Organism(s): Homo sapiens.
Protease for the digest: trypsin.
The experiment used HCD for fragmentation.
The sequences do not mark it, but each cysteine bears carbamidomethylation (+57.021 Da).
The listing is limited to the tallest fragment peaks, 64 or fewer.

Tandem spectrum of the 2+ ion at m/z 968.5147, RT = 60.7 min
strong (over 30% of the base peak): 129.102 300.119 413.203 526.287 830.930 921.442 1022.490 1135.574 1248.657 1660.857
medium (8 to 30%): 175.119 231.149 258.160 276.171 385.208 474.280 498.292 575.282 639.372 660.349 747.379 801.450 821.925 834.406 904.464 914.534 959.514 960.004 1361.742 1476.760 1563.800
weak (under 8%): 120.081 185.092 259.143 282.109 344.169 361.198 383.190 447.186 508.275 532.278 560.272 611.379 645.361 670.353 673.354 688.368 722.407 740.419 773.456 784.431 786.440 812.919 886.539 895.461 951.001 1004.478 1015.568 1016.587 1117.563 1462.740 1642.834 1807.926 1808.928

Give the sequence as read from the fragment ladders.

The precursor at m/z 968.5147 with charge 2+ has a neutral mass of 1935.015 Da.

Here is the y series, read from the C-terminus and starting from water plus a proton (19.018):
y1 175.119: +156.101 = R
y2 361.198: +186.079 = W
y3 474.280: +113.082 = L/I
y? 660.349: +186.069 = a gap that fits W, or A + D, or E + G (order open)
y? 747.379: +87.030 = S
y? 834.406: +87.027 = S
y? 921.442: +87.036 = S
y? 1022.490: +101.048 = T
y? 1135.574: +113.084 = L/I
y? 1248.657: +113.083 = L/I
y? 1361.742: +113.085 = L/I
y? 1476.760: +115.018 = D
y? 1563.800: +87.040 = S
y? 1660.857: +97.057 = P
y? 1807.926: +147.069 = F
Step from the final y ion to the whole peptide (MH+): 128.10 = K

b-ion series, N-terminus onward, starting at 1.007 (a proton):
b2 276.171: +275.164 = a gap that fits F + K (order open)
b? 575.282: +299.111 = a stretch of undetermined residues
b? 688.368: +113.086 = L/I
b? 801.450: +113.082 = L/I
b? 914.534: +113.084 = L/I
b? 1462.740: +548.206 = a stretch of undetermined residues
Step from the last b ion to MH+ less water: 455.27 = a stretch of undetermined residues

Together the steps give KFPSDLLLTSSS<186.069>LWR, with each open stretch written as its mass. Each L may be isoleucine.

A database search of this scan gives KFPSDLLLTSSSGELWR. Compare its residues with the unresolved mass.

- GE: calculated 186.064, observed 186.069
Whole peptide: calculated 1935.010 Da, measured 1935.015.

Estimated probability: 0.99
Peak assignments:
120.081 → imm(F)
175.119 → y1
185.092 → int. PS
258.160 → b2-18
259.143 → b2-17
276.171 → b2
282.109 → int. PSD-18
300.119 → int. PSD
344.169 → y2-17
361.198 → y2
413.203 → int. PSDL
447.186 → int. FPSD
474.280 → y3
526.287 → int. PSDLL
575.282 → b5
639.372 → int. PSDLLL
660.349 → y5
670.353 → b6-18
688.368 → b6
747.379 → y6
773.456 → a7
784.431 → b7-17
801.450 → b7
821.925 → y15-18^2
830.930 → y15^2
834.406 → y7
886.539 → a8
895.461 → y16-18^2
904.464 → y16^2
914.534 → b8
921.442 → y8
959.514 → prec-18^2
960.004 → prec-17^2
1004.478 → y9-18
1022.490 → y9
1117.563 → y10-18
1135.574 → y10
1248.657 → y11
1361.742 → y12
1462.740 → b14
1476.760 → y13
1563.800 → y14
1642.834 → y15-18
1660.857 → y15
1807.926 → y16
1808.928 → y16 M+1